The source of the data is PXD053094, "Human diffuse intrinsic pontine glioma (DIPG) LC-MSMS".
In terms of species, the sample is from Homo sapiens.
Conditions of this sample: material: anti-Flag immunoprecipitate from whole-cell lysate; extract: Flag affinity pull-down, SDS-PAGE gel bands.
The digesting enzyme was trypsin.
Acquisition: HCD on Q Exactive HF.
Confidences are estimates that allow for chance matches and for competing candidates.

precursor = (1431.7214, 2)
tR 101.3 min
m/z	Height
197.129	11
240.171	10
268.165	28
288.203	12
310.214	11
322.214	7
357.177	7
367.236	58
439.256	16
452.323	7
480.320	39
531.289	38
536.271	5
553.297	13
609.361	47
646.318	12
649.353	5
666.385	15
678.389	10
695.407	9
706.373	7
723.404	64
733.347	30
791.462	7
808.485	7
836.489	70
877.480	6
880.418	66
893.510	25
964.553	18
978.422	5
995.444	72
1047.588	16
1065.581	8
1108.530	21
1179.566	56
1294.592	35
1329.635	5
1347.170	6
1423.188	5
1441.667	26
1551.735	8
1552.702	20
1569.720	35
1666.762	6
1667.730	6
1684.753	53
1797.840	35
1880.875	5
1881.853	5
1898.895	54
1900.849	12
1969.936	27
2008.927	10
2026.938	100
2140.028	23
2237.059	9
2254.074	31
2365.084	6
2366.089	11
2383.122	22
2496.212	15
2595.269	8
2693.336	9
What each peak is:
288.203  y2 +IR
531.289  y4 +NE
646.318  y5 +D
733.347  y6 +S
880.418  y7 +F
995.444  y8 +D
1108.530  y9 +I
1179.566  y10 +A
1294.592  y11 +D
1441.667  y12 +F
1569.720  y13 +Q
1684.753  y14 +D
1797.840  y15 +L
1898.895  y16 +T
1969.936  y17 +A
2026.938  y18 +G
2140.028  y19 +L
2254.074  y20 +N
2383.122  y21 +E
2496.212  y22 +I
2595.269  y23 +V
268.165  b2 +[+57.0215]-IP
367.236  b3 +V
480.320  b4 +I
609.361  b5 +E
723.404  b6 +N
836.489  b7 +L
893.510  b8 +G
964.553  b9 +A
978.422  y8-NH3
1552.702  y13-NH3
1667.730  y14-NH3
1880.875  y16-H2O
1881.853  y16-NH3
2008.927  y18-H2O
2237.059  y20-NH3
2365.084  y21-H2O
2366.089  y21-NH3
706.373  b6-NH3
1047.588  b10-H2O
240.171  a2
452.323  a4
695.407  a6
1423.188  parent-NH3^2
197.129  int PV
310.214  int PVI
357.177  int IEN
439.256  int PVIE
553.297  int PVIEN
666.385  int PVIENL
Peptide candidates:
1. [+57.0215]-IPVIENLGATLDQFDAIDFSDNEIR, likely